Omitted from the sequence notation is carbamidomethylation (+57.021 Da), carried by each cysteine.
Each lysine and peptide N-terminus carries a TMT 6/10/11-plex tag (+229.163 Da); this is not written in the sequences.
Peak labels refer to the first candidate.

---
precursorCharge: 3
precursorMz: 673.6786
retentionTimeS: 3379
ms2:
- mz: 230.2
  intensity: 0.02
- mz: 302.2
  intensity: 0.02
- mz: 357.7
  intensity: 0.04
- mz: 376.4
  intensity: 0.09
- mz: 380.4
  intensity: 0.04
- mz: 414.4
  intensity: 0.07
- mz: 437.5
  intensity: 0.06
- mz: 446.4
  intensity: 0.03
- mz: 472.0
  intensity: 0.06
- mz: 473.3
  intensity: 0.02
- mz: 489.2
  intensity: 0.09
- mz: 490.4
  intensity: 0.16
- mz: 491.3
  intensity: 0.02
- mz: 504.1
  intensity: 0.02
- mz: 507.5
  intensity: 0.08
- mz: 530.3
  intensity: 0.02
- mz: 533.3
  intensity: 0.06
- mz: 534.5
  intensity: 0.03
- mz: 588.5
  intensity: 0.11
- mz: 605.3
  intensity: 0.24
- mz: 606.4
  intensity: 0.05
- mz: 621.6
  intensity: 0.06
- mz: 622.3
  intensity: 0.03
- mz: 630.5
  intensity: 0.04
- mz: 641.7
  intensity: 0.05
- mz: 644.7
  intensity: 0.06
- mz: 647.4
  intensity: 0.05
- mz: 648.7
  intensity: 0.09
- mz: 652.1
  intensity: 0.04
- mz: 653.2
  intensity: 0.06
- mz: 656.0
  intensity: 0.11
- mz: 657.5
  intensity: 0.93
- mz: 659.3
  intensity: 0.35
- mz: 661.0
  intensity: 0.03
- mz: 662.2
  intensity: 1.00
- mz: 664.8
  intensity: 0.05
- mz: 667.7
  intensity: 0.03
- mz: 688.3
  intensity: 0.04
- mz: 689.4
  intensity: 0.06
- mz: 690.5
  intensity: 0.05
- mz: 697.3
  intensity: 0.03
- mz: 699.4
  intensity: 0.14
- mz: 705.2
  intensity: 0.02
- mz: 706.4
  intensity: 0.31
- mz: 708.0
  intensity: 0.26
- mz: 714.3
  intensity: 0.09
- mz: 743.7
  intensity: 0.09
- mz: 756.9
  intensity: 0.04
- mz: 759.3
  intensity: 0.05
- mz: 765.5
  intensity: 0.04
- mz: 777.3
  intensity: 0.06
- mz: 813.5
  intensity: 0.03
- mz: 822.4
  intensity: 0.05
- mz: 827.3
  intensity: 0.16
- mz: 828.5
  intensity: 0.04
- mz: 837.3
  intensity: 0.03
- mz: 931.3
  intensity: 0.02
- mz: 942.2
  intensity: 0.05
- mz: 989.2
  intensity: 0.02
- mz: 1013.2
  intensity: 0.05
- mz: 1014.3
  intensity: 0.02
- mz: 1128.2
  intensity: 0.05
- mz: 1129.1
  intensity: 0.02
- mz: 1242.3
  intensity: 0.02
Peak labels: y1 +K 376.4; y2 +N 490.4; y3 +D 605.3; y4 +T 706.4; y5 +A 777.3; b2 +VC 489.2; b4 +PQ 714.3; b5 +I 827.3; b10++ 657.5; b11++ +T 708.0; b12++ +D 765.5; b13++ +N 822.4; y2-NH3 473.3; y4-NH3 689.4; b4-NH3 697.3; b10-H2O++ or b10-NH3++ 648.7; y2 isotope 491.3; y3 isotope 606.4; b5 isotope 828.5
Match: VCPQIDADNATDNK
Certainty: confident
PTMs: only the fixed ones
Monoisotopic mass: 2018.0144 Da
Share of listed intensity explained: 45%
Bonds covered: 8 of 13
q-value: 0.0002
Observed mass: 2018.014 Da
Order not shown by the fragments: V1-C2, P3-Q4, D6-N9

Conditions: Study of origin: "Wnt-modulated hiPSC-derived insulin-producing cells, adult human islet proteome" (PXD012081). In terms of species, the sample is from Homo sapiens. Conditions of this sample: run type: fraction series; material: hiPSC-derived pancreatic endocrine cells and adult pancreatic islets (mixed in TMT pool); extract: basic pH reversed-phase peptide fraction. Protein cleavage by trypsin. The peptide ions were fragmented by CID; the mass spectrometer was Orbitrap Fusion. Fragment masses are of low resolution, good to about 0.5 m/z.